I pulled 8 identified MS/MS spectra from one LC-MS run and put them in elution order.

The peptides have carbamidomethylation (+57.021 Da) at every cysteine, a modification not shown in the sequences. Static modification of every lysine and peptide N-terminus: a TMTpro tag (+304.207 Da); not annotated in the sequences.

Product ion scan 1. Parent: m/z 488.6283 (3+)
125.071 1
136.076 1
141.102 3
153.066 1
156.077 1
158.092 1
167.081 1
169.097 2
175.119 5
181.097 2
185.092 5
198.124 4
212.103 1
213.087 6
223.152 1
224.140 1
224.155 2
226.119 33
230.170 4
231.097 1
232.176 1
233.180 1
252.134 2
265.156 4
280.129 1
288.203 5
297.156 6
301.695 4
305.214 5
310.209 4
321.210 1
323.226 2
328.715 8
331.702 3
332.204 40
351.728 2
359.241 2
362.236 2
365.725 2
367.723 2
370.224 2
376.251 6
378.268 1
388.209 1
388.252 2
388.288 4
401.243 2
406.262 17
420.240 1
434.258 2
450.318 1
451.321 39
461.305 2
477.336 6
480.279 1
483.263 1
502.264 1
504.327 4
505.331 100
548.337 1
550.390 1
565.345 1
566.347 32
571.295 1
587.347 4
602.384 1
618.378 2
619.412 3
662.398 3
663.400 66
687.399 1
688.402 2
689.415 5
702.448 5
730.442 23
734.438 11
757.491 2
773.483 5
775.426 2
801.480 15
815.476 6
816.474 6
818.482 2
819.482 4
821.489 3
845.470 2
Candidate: TVPQAPDK (99%)
Calculated monoisotopic mass: 1462.8641 Da; Precursor mass error: -0.7 ppm; Backbone bonds with an ion: 7 of 7; Species: Mus musculus; Observed mass: 1462.863 Da; Residues whose order the peaks leave open: none
Interpreted peaks: 141.102 int AP-28; 169.097 int AP; 185.092 int PD-28; 198.124 int PQ-28; 213.087 int PD; 226.119 int PQ; 297.156 int PQA; 305.214 tag ion; 332.204 y3(2+); 367.723 y4(2+); 378.268 a1; 406.262 b1; 451.321 y1; 477.336 a2; 480.279 y6(2+); 505.331 b2; 548.337 y2-18; 566.347 y2; 602.384 b3; 663.400 y3; 702.448 a4; 730.442 b4; 734.438 y4; 773.483 a5; 801.480 b5; 845.470 y5-17

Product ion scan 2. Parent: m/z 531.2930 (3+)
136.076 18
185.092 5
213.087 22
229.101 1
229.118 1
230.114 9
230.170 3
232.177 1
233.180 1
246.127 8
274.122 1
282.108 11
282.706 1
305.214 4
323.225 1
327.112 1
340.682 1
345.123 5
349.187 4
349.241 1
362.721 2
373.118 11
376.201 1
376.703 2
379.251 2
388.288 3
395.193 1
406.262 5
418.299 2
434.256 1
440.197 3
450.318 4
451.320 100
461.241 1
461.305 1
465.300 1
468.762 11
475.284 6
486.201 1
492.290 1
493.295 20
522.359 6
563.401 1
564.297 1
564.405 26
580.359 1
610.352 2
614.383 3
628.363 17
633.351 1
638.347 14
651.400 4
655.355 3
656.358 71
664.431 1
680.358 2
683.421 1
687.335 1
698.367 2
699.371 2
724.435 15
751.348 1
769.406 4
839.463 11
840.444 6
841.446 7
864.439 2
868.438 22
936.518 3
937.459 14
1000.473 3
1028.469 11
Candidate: TSYPDCIK (99%)
Calculated monoisotopic mass: 1590.8573 Da; Precursor mass error: -0.1 ppm; Backbone bonds with an ion: 7 of 7; Observed mass: 1590.857 Da; Residues whose order the peaks leave open: none
Interpreted peaks: 136.076 imm. Y; 185.092 int PD-28; 213.087 int PD; 246.127 int CI-28; 274.122 int CI; 282.706 y2(2+); 305.214 tag ion; 362.721 y3(2+); 373.118 int PDC; 406.262 b1; 451.320 y1; 465.300 a2; 468.762 y5(2+); 475.284 b2-18; 486.201 int PDCI; 493.295 b2; 564.405 y2; 628.363 a3; 638.347 b3-18; 656.358 b3; 724.435 y3; 839.463 y4; 840.444 a5; 868.438 b5; 936.518 y5; 1000.473 a6; 1028.469 b6

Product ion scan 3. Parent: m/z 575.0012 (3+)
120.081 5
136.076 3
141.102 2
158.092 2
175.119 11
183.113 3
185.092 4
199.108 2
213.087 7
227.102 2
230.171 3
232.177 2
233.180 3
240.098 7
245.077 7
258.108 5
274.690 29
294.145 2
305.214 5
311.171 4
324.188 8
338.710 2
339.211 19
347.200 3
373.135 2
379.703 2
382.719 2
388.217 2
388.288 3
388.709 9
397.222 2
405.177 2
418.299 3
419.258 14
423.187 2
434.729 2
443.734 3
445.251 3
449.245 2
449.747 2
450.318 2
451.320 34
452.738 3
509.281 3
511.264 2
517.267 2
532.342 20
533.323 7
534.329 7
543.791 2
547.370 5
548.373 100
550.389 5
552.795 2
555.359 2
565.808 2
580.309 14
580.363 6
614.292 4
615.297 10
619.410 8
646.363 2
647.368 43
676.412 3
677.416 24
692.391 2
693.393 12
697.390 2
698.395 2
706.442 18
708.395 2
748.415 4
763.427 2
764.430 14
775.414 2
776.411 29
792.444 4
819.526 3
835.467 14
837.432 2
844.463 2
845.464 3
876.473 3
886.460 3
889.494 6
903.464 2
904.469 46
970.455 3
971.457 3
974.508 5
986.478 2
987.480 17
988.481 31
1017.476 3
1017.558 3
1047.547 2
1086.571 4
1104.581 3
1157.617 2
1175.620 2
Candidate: NLDEQLSAPK (99%)
Calculated monoisotopic mass: 1721.9809 Da; Precursor mass error: +0.5 ppm; Backbone bonds with an ion: 9 of 9; Species: Mus musculus; Observed mass: 1721.982 Da; Residues whose order the peaks leave open: none
Interpreted peaks: 240.098 int EQ-18; 245.077 int DE; 258.108 int EQ; 274.690 y2(2+); 305.214 tag ion; 373.135 int DEQ; 419.258 b1; 451.320 y1; 532.342 b2; 548.373 y2; 619.410 y3; 647.368 b3; 706.442 y4; 748.415 a4; 776.411 b4; 819.526 y5; 876.473 a5; 886.460 b5-18; 904.469 b5; 1017.558 b6; 1086.571 b7-18; 1104.581 b7; 1157.617 b8-18; 1175.620 b8

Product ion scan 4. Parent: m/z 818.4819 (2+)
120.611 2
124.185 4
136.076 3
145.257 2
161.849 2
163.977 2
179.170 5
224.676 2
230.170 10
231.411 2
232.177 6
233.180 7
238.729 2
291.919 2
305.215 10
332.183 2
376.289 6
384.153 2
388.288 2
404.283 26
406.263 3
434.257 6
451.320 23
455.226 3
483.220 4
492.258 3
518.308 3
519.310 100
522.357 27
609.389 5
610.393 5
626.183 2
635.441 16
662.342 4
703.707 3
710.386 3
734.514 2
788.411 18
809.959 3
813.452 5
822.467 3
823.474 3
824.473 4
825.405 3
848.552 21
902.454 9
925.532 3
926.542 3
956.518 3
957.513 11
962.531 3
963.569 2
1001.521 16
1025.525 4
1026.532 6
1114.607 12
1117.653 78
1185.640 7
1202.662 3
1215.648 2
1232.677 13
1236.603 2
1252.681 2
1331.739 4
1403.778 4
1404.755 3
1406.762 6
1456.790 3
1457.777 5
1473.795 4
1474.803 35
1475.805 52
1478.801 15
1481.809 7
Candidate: VDPGDNVIAK (99%)
Calculated monoisotopic mass: 1634.9489 Da; Precursor mass error: +0.2 ppm; Backbone bonds with an ion: 7 of 9; Species: Mus musculus; Observed mass: 1634.949 Da; Residues whose order the peaks leave open: P3-D5
Interpreted peaks: 305.215 tag ion; 376.289 a1; 384.153 int PGDN; 404.283 b1; 451.320 y1; 483.220 int PGDNV; 519.310 b2; 522.357 y2; 635.441 y3; 734.514 y4; 788.411 b5; 848.552 y5; 902.454 b6; 1001.521 b7; 1114.607 b8; 1117.653 y8; 1185.640 b9; 1215.648 y9-17; 1232.677 y9

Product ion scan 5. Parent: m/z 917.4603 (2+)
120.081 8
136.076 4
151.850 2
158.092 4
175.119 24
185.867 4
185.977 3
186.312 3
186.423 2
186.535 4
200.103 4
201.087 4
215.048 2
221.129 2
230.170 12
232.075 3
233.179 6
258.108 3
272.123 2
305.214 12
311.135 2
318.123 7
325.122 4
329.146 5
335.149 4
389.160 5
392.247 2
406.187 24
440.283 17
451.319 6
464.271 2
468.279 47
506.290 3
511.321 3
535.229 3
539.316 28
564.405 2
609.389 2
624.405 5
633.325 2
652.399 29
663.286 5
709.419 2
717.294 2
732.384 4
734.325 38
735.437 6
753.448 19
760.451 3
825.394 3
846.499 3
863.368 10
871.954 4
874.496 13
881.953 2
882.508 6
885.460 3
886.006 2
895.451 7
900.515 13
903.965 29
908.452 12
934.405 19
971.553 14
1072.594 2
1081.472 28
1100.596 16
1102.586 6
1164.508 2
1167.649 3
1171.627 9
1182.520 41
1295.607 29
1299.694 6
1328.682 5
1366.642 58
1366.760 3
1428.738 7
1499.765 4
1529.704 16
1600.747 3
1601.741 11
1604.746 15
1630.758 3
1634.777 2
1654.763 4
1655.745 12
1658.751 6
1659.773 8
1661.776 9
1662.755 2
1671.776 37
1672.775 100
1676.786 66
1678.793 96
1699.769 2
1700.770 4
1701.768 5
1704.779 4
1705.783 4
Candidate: YALTFAEAQEACR (99%)
Calculated monoisotopic mass: 1832.9052 Da; Precursor mass error: +0.5 ppm; Backbone bonds with an ion: 12 of 12; Species: Mus musculus; Observed mass: 1832.906 Da; Residues whose order the peaks leave open: none
Interpreted peaks: 120.081 imm. F; 136.076 imm. Y; 158.092 y1-17; 175.119 y1; 200.103 int AQ; 201.087 int AE; 232.075 int AC; 258.108 int QE; 272.123 int AEA; 305.214 tag ion; 311.135 int EAQ-18; 318.123 y2-17; 329.146 int EAQ; 335.149 y2; 389.160 y3-17; 406.187 y3; 440.283 a1; 468.279 b1; 511.321 a2; 535.229 y4; 539.316 b2; 624.405 a3; 652.399 b3; 663.286 y5; 717.294 y6-17; 734.325 y6; 735.437 b4-18; 753.448 b4; 863.368 y7; 882.508 b5-18; 900.515 b5; 908.452 precursor-18(2+); 934.405 y8; 971.553 b6; 1072.594 a7; 1081.472 y9; 1100.596 b7; 1164.508 y10-18; 1171.627 b8; 1182.520 y10; 1295.607 y11; 1299.694 b9; 1366.642 y12; 1428.738 b10; 1499.765 b11

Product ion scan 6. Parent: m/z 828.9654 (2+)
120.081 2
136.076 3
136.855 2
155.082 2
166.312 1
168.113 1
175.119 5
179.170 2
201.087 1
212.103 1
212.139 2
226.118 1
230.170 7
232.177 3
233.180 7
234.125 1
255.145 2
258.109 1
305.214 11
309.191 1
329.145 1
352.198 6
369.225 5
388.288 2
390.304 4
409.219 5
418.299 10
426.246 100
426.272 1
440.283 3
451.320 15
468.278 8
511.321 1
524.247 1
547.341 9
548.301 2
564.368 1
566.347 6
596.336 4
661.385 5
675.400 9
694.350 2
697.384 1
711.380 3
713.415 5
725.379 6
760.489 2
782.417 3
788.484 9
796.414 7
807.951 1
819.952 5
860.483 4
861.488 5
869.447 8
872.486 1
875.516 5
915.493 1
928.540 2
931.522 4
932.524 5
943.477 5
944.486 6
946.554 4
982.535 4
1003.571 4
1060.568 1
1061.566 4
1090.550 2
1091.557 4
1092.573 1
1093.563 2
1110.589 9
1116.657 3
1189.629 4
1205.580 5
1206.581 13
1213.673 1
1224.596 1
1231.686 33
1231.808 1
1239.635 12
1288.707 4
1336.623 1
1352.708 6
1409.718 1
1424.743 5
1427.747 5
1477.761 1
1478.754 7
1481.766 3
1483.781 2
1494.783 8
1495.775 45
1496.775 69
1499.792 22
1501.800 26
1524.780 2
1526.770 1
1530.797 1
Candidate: LEQLSAGLDGPPR (99%)
Calculated monoisotopic mass: 1655.9167 Da; Precursor mass error: -0.3 ppm; Backbone bonds with an ion: 11 of 12; Species: Mus musculus; Observed mass: 1655.916 Da; Residues whose order the peaks leave open: none
Interpreted peaks: 155.082 int GP; 175.119 y1; 255.145 y2-17; 258.109 int EQ; 305.214 tag ion; 352.198 y3-17; 369.225 y3; 390.304 a1; 409.219 y4-17; 418.299 b1; 426.246 y4; 524.247 y5-17; 547.341 b2; 675.400 b3; 694.350 y7-17; 711.380 y7; 760.489 a4; 782.417 y8; 788.484 b4; 869.447 y9; 875.516 b5; 928.540 b6-18; 946.554 b6; 982.535 y10; 1003.571 b7; 1092.573 y11-18; 1093.563 y11-17; 1110.589 y11; 1116.657 b8; 1213.673 b9-18; 1231.686 b9; 1239.635 y12; 1288.707 b10

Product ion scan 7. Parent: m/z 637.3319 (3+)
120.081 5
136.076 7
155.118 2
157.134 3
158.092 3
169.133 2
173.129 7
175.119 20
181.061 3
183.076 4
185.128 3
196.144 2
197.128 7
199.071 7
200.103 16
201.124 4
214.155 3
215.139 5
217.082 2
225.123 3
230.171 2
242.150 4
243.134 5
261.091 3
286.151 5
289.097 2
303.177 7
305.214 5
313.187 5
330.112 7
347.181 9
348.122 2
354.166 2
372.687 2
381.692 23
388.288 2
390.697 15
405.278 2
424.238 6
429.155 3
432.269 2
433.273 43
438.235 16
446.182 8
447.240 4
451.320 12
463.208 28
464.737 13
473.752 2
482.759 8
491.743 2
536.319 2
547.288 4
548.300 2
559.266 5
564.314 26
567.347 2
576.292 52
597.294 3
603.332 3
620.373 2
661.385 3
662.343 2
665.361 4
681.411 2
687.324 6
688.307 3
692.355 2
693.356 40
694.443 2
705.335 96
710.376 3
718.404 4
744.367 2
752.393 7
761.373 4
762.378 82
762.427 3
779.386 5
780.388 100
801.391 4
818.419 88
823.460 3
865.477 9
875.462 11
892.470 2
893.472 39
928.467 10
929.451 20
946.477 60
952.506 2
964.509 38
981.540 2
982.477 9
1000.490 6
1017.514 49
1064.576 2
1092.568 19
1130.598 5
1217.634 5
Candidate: QMESLAQLELCQR (99%)
Calculated monoisotopic mass: 1908.9722 Da; Precursor mass error: +0.9 ppm; Backbone bonds with an ion: 12 of 12; Species: Mus musculus; Observed mass: 1908.974 Da; Residues whose order the peaks leave open: none
Interpreted peaks: 157.134 int LA-28; 158.092 y1-17; 173.129 int SL-28; 175.119 y1; 185.128 int LA; 199.071 int ES-18; 200.103 int AQ; 201.124 int SL; 214.155 int QL-28; 215.139 int LE-28; 217.082 int ES; 225.123 int LE-18; 242.150 int QL; 243.134 int LE; 261.091 int ME; 286.151 y2-17; 289.097 int CQ; 303.177 y2; 305.214 tag ion; 313.187 int LAQ; 330.112 int MES-18; 348.122 int MES; 405.278 a1; 433.273 b1; 446.182 y3-17; 463.208 y3; 464.737 y7-18(2+); 536.319 a2; 547.288 b2-17; 559.266 y4-17; 564.314 b2; 576.292 y4; 665.361 a3; 687.324 y5-18; 688.307 y5-17; 693.356 b3; 705.335 y5; 752.393 a4; 762.378 b4-18; 780.388 b4; 801.391 y6-17; 818.419 y6; 865.477 a5; 875.462 b5-18; 893.472 b5; 928.467 y7-18; 929.451 y7-17; 946.477 y7; 964.509 b6; 1000.490 y8-17; 1017.514 y8; 1064.576 a7; 1092.568 b7; 1130.598 y9; 1217.634 y10

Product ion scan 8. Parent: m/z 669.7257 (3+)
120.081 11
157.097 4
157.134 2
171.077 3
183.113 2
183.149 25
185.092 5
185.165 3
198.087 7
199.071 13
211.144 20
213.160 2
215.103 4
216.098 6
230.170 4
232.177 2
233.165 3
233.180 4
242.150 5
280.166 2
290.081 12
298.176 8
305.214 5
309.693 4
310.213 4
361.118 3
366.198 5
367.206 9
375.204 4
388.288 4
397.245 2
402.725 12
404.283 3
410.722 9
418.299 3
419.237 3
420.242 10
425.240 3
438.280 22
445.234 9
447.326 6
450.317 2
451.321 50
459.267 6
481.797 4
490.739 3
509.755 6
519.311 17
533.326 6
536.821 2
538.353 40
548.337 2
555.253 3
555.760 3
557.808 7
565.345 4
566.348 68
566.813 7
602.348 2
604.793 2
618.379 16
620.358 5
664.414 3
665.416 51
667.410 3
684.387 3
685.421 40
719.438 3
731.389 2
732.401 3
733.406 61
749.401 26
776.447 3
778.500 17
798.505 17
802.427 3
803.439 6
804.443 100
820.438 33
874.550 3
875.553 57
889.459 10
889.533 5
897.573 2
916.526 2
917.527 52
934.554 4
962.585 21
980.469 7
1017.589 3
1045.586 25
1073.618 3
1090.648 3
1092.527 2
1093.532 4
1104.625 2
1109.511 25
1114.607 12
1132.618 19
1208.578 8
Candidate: DVVDALQSPLVDK (99%)
Calculated monoisotopic mass: 2006.1545 Da; Precursor mass error: +0.4 ppm; Backbone bonds with an ion: 12 of 12; Species: Mus musculus; Observed mass: 2006.155 Da; Residues whose order the peaks leave open: none
Interpreted peaks: 157.097 int SP-28; 183.149 int PL-28; 185.092 int SP; 185.165 int LV-28; 198.087 int QS-18; 211.144 int PL; 213.160 int LV; 215.103 int VD; 216.098 int QS; 242.150 int LQ; 280.166 int SPL-18; 298.176 int SPL; 305.214 tag ion; 310.213 int PLV; 397.245 int SPLV; 420.242 b1; 425.240 int PLVD; 438.280 y5(2+); 451.321 y1; 481.797 y6(2+); 519.311 b2; 536.821 y7-18(2+); 548.337 y2-18; 566.348 y2; 618.379 b3; 665.416 y3; 733.406 b4; 776.447 a5; 778.500 y4; 804.443 b5; 875.553 y5; 889.533 a6; 917.527 b6; 962.585 y6; 1017.589 a7; 1045.586 b7; 1073.618 y7-17; 1090.648 y7; 1104.625 a8; 1114.607 b8-18; 1132.618 b8

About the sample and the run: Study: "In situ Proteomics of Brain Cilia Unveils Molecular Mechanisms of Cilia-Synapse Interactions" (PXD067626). The origin of the sample is Mus musculus. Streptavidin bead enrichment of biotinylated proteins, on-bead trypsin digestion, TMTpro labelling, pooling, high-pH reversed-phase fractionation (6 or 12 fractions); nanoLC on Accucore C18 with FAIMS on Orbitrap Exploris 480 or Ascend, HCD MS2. Sample details: extract: streptavidin-enriched biotinylated proteins; fraction: fraction 5. Cleaved with trypsin. Fragmentation technique: HCD.